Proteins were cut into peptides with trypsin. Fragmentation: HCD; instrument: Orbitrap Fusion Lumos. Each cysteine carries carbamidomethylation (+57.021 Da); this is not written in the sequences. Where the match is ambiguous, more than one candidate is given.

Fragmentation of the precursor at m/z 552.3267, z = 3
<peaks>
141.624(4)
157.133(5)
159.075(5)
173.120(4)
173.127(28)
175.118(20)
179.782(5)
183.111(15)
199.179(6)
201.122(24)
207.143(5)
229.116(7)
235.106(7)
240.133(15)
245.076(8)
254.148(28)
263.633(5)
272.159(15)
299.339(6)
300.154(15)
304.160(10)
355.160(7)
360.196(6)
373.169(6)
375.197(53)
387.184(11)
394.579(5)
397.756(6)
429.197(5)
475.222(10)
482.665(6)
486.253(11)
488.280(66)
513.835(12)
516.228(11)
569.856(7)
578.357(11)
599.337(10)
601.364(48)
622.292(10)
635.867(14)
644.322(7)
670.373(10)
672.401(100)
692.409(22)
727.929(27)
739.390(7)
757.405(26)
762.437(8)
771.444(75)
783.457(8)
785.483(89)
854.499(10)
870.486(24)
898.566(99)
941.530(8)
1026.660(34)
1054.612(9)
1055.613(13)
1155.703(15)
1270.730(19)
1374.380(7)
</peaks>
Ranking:
1) ISALDEKLLALLAER: 0.99
Modified residues: none
Mass error: -5.0 ppm
Precursor neutral mass: 1653.958 Da
Order taken from the database: none
Fragment ions: 159.08 int. SA, 173.13 a2, 175.12 y1, 183.11 b2-18, 201.12 b2, 229.12 int. LD, 245.08 int. DE, 254.15 b3-18, 272.16 b3, 300.15 int. ALD, 304.16 y2, 355.16 int. DEK-18, 373.17 int. DEK, 375.20 y3, 387.18 int. SALD, 429.20 int. ALDE, 486.25 int. LDEK, 488.28 y4, 513.84 y9^2, 578.36 y10^2, 601.36 y5, 635.87 y11^2, 672.40 y6, 692.41 y12^2, 727.93 y13^2, 739.39 b7-18, 757.41 b7, 762.44 y14-18^2, 771.44 y14^2, 785.48 y7, 870.49 b8, 898.57 y8, 1026.66 y9, 1054.61 b10, 1155.70 y10, 1270.73 y11